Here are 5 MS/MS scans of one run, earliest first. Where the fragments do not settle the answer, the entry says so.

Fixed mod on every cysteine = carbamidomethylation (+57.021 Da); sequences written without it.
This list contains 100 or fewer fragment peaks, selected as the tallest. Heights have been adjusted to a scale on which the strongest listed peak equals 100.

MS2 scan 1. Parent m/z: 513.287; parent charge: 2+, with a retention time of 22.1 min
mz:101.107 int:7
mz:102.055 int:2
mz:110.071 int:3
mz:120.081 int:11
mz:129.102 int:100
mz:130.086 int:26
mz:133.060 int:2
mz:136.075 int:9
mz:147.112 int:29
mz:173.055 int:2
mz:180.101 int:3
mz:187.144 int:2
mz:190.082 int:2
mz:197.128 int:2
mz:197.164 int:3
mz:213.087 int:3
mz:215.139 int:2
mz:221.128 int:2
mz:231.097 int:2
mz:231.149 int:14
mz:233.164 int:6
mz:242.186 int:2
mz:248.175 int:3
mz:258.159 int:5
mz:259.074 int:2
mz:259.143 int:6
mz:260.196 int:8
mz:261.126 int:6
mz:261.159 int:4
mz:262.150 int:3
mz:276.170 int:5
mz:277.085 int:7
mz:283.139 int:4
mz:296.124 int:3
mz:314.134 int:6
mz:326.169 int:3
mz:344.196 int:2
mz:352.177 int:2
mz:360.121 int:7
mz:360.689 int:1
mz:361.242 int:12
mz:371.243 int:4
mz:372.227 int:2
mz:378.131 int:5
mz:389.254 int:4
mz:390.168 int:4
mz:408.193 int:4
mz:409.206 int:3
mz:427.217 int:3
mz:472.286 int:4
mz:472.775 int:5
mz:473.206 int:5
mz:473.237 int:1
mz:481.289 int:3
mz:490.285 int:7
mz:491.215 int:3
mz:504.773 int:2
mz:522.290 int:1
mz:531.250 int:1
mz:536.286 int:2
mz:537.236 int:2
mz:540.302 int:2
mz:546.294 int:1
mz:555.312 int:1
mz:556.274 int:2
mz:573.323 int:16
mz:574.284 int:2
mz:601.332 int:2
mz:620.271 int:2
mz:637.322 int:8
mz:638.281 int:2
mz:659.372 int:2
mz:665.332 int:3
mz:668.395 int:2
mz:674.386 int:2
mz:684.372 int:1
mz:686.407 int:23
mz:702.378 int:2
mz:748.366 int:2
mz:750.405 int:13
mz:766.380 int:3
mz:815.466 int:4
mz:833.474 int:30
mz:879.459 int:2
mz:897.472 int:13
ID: KFIM(ox)ETLK
Estimated confidence: 99%
PTMs: oxidation on M4
Ions assigned: 101.107 a1+, 102.055 immonium E, 120.081 immonium F, 129.102 y1-H2O+, 130.086 y1-NH3+, 147.112 y1+, 242.186 y2-H2O+, 248.175 a2+, 258.159 b2-H2O+, 259.143 b2-NH3+, 260.196 y2+, 276.170 b2+, 360.121 int M(ox)ET-H2O, 361.242 y3+, 371.243 b3-H2O+, 372.227 b3-NH3+, 378.131 int M(ox)ET, 389.254 b3+, 390.168 int IM(ox)E, 408.193 int FIM(ox), 481.289 precursor-CH4SO++, 490.285 y4+, 491.215 int IM(ox)ET, 504.773 precursor-NH3++, 536.286 b4+, 537.236 int FIM(ox)E, 573.323 y5-CH4SO+, 601.332 b5-CH4SO+, 637.322 y5+, 665.332 b5+, 686.407 y6-CH4SO+, 702.378 b6-CH4SO+, 748.366 b6-H2O+, 750.405 y6+, 766.380 b6+, 815.466 b7-CH4SO+, 833.474 y7-CH4SO+, 879.459 b7+, 897.472 y7+

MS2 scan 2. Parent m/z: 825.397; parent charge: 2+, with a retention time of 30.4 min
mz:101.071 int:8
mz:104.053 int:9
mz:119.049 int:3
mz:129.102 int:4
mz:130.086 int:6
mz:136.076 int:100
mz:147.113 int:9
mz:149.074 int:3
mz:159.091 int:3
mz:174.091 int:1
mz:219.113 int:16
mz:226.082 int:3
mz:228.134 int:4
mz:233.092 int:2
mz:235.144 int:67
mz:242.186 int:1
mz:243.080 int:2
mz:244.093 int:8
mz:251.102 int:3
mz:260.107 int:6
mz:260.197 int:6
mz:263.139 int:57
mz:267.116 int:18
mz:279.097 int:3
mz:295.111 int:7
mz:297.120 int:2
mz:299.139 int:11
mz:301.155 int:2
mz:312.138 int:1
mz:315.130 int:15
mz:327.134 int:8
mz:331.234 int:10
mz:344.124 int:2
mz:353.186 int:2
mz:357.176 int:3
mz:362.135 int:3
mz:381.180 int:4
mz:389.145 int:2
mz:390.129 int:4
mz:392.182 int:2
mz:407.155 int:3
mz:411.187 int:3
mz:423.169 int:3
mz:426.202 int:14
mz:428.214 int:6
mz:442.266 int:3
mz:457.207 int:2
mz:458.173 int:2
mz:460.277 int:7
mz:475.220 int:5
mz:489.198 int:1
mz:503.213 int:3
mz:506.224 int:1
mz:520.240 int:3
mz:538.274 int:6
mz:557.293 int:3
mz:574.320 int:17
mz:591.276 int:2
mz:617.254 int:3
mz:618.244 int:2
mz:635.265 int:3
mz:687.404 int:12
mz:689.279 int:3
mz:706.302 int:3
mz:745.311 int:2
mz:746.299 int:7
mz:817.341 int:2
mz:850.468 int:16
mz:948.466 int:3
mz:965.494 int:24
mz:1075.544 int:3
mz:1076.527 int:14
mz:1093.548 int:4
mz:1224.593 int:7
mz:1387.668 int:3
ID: VYYMQN(deam)YINEALK
Estimated confidence: 99%
PTMs: deamidation on N6
Ions assigned: 101.071 immonium Q, 104.053 immonium M, 129.102 y1-H2O+, 130.086 y1-NH3+, 136.076 immonium Y, 147.113 y1+, 228.134 int IN, 235.144 a2+, 242.186 y2-H2O+, 244.093 int QN(deam), 251.102 int N(deam)Y-CO, 260.107 int MQ, 260.197 y2+, 263.139 b2+, 267.116 int YM-CO, 279.097 int N(deam)Y, 295.111 int YM, 297.120 int NEA-H2O, 299.139 int YY-CO, 315.130 int NEA, 327.134 int YY, 331.234 y3+, 357.176 int INE, 392.182 int N(deam)YI, 407.155 int QN(deam)Y, 423.169 int YMQ, 426.202 b3+, 428.214 int INEA, 442.266 y4-H2O+, 458.173 int YYM, 460.277 y4+, 506.224 int N(deam)YIN, 520.240 int QN(deam)YI, 538.274 y9-H2O++, 557.293 y5-NH3+, 574.320 y5+, 687.404 y6+, 850.468 y7+, 948.466 y8-NH3+, 965.494 y8+, 1075.544 y9-H2O+, 1076.527 y9-NH3+, 1093.548 y9+, 1224.593 y10+, 1387.668 y11+

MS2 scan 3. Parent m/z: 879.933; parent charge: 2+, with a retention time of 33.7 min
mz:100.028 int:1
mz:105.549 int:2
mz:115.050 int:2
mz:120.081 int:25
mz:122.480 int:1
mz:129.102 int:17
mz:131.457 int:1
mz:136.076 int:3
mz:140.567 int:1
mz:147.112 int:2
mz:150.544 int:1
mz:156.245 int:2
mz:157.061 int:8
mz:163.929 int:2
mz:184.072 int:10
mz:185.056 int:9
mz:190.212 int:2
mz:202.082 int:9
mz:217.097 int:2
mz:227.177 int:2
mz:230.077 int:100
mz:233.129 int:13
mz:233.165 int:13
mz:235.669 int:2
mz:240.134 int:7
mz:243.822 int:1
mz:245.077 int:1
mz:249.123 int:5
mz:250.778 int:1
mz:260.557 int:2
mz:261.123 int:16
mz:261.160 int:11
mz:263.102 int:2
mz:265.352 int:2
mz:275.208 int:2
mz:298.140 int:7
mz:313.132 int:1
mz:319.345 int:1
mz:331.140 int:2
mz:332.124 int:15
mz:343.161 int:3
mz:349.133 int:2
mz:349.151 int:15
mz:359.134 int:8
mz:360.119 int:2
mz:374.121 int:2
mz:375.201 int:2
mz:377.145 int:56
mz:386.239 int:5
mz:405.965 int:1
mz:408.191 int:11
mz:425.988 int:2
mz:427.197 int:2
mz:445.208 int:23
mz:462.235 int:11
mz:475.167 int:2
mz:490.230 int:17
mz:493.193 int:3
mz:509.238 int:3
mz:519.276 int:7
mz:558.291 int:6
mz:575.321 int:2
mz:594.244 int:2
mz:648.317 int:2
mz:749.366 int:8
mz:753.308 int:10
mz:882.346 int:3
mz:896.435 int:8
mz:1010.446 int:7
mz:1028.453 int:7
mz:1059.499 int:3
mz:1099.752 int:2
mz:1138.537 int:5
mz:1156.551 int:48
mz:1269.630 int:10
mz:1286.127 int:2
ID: NN(deam)FLLPYFTEDEKK
Estimated confidence: 50%
Alternative assignments: N(deam)NFLLPYFTEDEKK (confidence 45%)
The fragments leave the site open.
Ions assigned for the first candidate: 120.081 immonium F, 129.102 y1-H2O+, 136.076 immonium Y, 147.112 y1+, 202.082 a2+, 227.177 int LL, 230.077 b2+, 233.129 int PY-CO, 233.165 int FL-CO, 245.077 int ED, 249.123 int FT, 261.123 int PY, 261.160 int FL, 263.102 int N(deam)F, 275.208 y2+, 349.151 a3+, 359.134 b3-H2O+, 360.119 b3-NH3+, 374.121 int EDE, 377.145 b3+, 386.239 y3-H2O+, 408.191 int PYF, 462.235 a4+, 475.167 int TEDE, 490.230 b4+, 493.193 int FTED, 509.238 int PYFT, 519.276 y4+, 648.317 y5+, 749.366 y6+, 753.308 int PYFTED, 896.435 y7+, 1059.499 y8+, 1138.537 y9-H2O+, 1156.551 y9+, 1269.630 y10+

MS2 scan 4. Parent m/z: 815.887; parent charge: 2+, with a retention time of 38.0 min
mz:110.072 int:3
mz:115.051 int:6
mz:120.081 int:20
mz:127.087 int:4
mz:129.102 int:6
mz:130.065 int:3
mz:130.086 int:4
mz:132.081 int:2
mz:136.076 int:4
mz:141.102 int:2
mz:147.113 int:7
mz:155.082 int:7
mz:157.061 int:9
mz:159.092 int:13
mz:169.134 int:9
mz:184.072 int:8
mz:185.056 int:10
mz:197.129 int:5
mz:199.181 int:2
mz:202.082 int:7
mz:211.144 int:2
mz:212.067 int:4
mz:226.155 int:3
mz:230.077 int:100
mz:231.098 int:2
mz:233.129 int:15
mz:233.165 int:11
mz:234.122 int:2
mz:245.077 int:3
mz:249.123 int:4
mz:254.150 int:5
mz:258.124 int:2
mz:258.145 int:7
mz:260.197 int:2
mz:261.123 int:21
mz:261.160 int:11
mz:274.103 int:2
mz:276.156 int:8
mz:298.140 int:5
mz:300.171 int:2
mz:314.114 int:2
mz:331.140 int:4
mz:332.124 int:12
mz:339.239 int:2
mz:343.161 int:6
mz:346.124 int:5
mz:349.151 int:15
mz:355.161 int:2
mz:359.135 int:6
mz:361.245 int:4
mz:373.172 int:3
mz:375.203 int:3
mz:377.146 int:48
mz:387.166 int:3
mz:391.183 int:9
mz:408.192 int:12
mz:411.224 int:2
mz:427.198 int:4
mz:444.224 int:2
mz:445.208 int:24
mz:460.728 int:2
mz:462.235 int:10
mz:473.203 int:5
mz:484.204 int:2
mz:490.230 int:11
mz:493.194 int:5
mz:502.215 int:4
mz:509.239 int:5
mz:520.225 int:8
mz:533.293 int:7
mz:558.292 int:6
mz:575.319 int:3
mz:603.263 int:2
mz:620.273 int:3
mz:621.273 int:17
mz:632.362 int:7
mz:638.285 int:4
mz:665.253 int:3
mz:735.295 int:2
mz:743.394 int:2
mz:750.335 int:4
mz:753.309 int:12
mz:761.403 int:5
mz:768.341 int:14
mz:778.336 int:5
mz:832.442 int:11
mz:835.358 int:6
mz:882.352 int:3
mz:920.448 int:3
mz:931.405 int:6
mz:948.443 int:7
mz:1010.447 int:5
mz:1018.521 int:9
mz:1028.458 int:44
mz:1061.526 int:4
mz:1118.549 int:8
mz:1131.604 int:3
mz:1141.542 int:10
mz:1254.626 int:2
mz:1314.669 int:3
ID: NN(deam)FLLPYFTEDEK
Estimated confidence: 65%
Alternative assignments: N(deam)NFLLPYFTEDEK (confidence 35%)
The fragments leave the site open.
Ions assigned for the first candidate: 120.081 immonium F, 129.102 y1-H2O+, 130.086 y1-NH3+, 136.076 immonium Y, 147.113 y1+, 202.082 a2+, 211.144 int LP, 212.067 b2-H2O+, 230.077 b2+, 231.098 int TE, 233.129 int PY-CO, 233.165 int FL-CO, 245.077 int ED, 249.123 int FT, 258.145 y2-H2O+, 261.123 int PY, 261.160 int FL, 276.156 y2+, 346.124 int TED, 349.151 a3+, 359.135 b3-H2O+, 373.172 y3-H2O+, 377.146 b3+, 391.183 y3+, 408.192 int PYF, 462.235 a4+, 473.203 b4-NH3+, 490.230 b4+, 493.194 int FTED, 502.215 y4-H2O+, 509.239 int PYFT, 520.225 y4+, 603.263 y5-H2O+, 621.273 y5+, 638.285 int PYFTE, 750.335 y6-H2O+, 753.309 int PYFTED, 768.341 y6+, 931.405 y7+, 1010.447 y8-H2O+, 1028.458 y8+, 1141.542 y9+, 1254.626 y10+

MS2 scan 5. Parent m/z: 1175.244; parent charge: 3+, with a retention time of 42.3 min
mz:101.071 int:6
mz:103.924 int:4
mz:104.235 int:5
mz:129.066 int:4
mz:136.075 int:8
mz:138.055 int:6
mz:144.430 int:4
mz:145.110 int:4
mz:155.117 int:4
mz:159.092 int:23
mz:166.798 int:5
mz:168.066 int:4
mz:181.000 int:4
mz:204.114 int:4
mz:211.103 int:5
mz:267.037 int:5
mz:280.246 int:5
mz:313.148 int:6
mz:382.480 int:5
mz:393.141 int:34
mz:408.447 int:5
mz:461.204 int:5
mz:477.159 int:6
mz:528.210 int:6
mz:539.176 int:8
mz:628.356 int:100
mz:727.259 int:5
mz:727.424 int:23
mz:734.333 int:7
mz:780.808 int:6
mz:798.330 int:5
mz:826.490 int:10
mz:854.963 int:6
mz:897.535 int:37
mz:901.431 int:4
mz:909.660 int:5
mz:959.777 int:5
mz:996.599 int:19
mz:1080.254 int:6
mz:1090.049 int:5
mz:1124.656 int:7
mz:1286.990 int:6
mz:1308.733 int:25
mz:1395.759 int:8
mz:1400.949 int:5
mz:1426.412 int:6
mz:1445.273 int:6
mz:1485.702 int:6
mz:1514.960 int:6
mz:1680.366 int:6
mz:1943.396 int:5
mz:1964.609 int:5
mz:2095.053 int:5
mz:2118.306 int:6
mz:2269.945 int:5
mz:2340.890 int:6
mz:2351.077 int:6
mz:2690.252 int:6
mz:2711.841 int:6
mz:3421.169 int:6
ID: YNDYLEVQEMTDITWLNSPSQVAVVPWGLR
Estimated confidence: 90%
PTMs: none
Ions assigned: 101.071 immonium Q, 136.075 immonium Y, 159.092 immonium W, 313.148 int PSQ, 393.141 b3+, 461.204 int MTDI, 539.176 b4-NH3+, 628.356 y5+, 727.424 y6+, 798.330 b6+, 826.490 y7+, 897.535 y8+, 996.599 y9+, 1124.656 y10+, 1308.733 y12+

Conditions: The analysed material came from Homo sapiens. Recorded for this sample: method: PRM, Q Exactive, gel band 75-150 kDa; material: recombinant human full-length alpha-Klotho protein (control). Digestion enzyme: trypsin. Fragmentation by HCD.